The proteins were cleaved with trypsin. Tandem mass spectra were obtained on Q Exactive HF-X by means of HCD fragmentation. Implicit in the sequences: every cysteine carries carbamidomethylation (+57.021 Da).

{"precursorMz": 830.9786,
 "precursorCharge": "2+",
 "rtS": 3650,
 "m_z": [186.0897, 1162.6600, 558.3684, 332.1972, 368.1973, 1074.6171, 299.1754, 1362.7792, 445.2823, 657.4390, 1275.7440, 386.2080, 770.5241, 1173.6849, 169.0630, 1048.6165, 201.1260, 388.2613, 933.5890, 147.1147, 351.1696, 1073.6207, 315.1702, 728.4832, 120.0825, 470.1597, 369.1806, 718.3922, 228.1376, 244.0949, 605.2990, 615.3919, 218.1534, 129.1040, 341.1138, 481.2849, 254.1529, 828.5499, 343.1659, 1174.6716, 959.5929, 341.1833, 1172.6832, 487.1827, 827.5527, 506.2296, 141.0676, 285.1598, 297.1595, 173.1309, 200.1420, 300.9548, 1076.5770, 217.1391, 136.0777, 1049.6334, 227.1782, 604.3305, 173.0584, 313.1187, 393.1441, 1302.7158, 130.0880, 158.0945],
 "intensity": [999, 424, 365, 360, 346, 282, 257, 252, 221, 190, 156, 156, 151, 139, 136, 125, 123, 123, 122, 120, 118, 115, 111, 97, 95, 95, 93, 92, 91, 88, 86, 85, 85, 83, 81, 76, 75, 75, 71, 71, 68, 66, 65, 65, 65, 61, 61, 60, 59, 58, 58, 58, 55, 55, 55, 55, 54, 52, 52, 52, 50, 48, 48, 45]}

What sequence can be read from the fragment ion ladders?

From precursor m/z 830.9786 and charge 2+, the neutral mass comes to 1659.943 Da.

The y ions, taken from the C-terminus, build up from water plus a proton (19.018):
y1 147.1147: +128.0969 = K
y2 218.1534: +71.0387 = A
y3 332.1972: +114.0438 = N
y4 445.2823: +113.0851 = L/I
y5 558.3684: +113.0861 = L/I
y6 657.4390: +99.0706 = V
y7 770.5241: +113.0851 = L/I
y8 933.5890: +163.0649 = Y
y9 1048.6165: +115.0275 = D
y10 1162.6600: +114.0435 = N
y11 1275.7440: +113.0840 = L/I
y12 1362.7792: +87.0352 = S
Last y ion to whole peptide (MH+): 298.17 = an unresolved gap

b-ion series, N-terminus onward, starting at 1.007 (a proton):
b2 186.0897: +185.0824 = a gap consistent with A + N, or G + Q
b3 299.1754: +113.0857 = L/I
b4 386.2080: +87.0326 = S

So far the sequence reads (185.0824 Da)LSLNDYLVLLNAK, with masses in place of the unread parts. Mass does not tell L from I, so L stands for either.

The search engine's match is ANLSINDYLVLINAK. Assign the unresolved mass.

185.0824 Da is AN, whose residues add up to 185.080.
Peptide mass: 1659.920 Da (calculated).

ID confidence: confident, 99%
Fragment assignments: y1 at 147.1147, y2 at 218.1534, y3 at 332.1972, y4 at 445.2823, y5 at 558.3684, y6 at 657.4390, y7 at 770.5241, y8 at 933.5890, y9 at 1048.6165, y10 at 1162.6600, y11 at 1275.7440, y12 at 1362.7792, b2 at 186.0897, b3 at 299.1754, b4 at 386.2080, y1-H2O at 129.1040, y1-NH3 at 130.0880, y2-H2O at 200.1420, y2-NH3 at 201.1260, y3-NH3 at 315.1702, b2-NH3 at 169.0630, b4-H2O at 368.1973, b4-NH3 at 369.1806, b5-H2O at 481.2849, a2 at 158.0945, internal-LI at 227.1782, internal-NL at 228.1376, internal-IND at 343.1659, internal-NDY at 393.1441, internal-INDY at 506.2296, Imm-Y at 136.0777